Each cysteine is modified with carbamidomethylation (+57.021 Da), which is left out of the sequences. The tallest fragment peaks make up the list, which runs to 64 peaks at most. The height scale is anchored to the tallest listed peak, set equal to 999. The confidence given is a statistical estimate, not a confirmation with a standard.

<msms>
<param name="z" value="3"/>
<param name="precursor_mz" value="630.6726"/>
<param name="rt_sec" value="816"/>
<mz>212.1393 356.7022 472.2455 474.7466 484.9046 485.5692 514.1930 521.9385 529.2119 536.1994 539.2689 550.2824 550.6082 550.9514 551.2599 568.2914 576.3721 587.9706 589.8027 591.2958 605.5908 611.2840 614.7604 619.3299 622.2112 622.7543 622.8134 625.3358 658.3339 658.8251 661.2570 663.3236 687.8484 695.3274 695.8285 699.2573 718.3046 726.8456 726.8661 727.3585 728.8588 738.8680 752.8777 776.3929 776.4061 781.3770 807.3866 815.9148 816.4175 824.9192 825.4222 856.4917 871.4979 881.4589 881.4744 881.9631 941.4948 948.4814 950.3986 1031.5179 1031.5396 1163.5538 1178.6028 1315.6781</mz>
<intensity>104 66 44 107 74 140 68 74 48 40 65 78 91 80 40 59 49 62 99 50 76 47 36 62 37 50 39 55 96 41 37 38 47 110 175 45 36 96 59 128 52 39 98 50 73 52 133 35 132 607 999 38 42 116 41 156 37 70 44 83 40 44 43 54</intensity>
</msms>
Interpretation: KLPVHHFCTQRPEIK - near certain
PTMs: only the fixed ones; Theoretical neutral mass: 1889.0094 Da; Precursor error: -7.1 ppm; Bond coverage: 9 of 14; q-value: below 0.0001; Observed mass: 1888.996 Da
Marked peaks: 871.4979 is y7, 1031.5396 is y8, 1178.6028 is y9, 589.8027 is y9 2+, 1315.6781 is y10, 658.3339 is y10 2+, 726.8661 is y11 2+, 776.3929 is y12 2+, 824.9192 is y13 2+, 550.2824 is y13 3+, 881.4589 is y14 2+, 815.9148 is b13 2+, 816.4175 is y13-NH3 2+, 825.4222 is y13 2+ M+1, 881.9631 is y14 2+ M+1

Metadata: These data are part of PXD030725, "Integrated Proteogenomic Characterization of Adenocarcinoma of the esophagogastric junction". Taxonomy: Homo sapiens. Sample conditions: material: esophagogastric junction tissue. Peptides were generated by digestion with trypsin. Acquired on autoflex.